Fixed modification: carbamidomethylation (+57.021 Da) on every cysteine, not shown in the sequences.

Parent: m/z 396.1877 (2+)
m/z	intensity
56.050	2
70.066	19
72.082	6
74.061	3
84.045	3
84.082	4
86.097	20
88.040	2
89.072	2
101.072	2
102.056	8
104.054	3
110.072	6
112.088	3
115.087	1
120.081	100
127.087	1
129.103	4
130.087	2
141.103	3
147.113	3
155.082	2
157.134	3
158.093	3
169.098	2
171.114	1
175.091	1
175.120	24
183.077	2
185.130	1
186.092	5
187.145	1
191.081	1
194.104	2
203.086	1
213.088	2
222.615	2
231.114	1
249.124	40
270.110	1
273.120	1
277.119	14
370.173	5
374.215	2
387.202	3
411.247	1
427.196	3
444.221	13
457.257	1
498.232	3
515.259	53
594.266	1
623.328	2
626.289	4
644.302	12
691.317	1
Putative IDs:
* FEAGPDR (confidence 98%)
PTMs: none
Molecular formula: C34H50N10O12
Error: -0.2 ppm
Intensity explained: 78%
Protein match: 27 kDa antigen Cfp30B (SRIMR7_36310, A0ABY3ZE21)
Residues: 38-44
Species: Streptomyces rimosus
Residues the ladder does not order: P5-D6
Matched peaks: 175.120 (y1) | 387.202 (y3) | 444.221 (y4) | 222.615 (y4++) | 515.259 (y5) | 644.302 (y6) | 277.119 (b2) | 158.093 (y1-NH3) | 273.120 (y2-NH3) | 370.173 (y3-NH3) | 427.196 (y4-NH3) | 498.232 (y5-NH3) | 626.289 (y6-H2O) | 249.124 (a2) | 127.087 (internal GP-CO) | 155.082 (internal GP) | 213.088 (internal PD) | 270.110 (internal GPD) | 70.066 (immonium P) | 84.045 (immonium E-H2O) | 88.040 (immonium D) | 102.056 (immonium E) | 112.088 (immonium R-NH3) | 120.081 (immonium F)

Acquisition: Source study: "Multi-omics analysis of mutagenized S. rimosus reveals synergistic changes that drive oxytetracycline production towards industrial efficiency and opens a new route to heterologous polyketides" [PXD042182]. Source organism: Streptomyces rimosus subsp. rimosus. Sample conditions: material: cells. The digestion used trypsin. Data were collected on Q Exactive HF. Note that fragments of known charge are reported as if singly charged.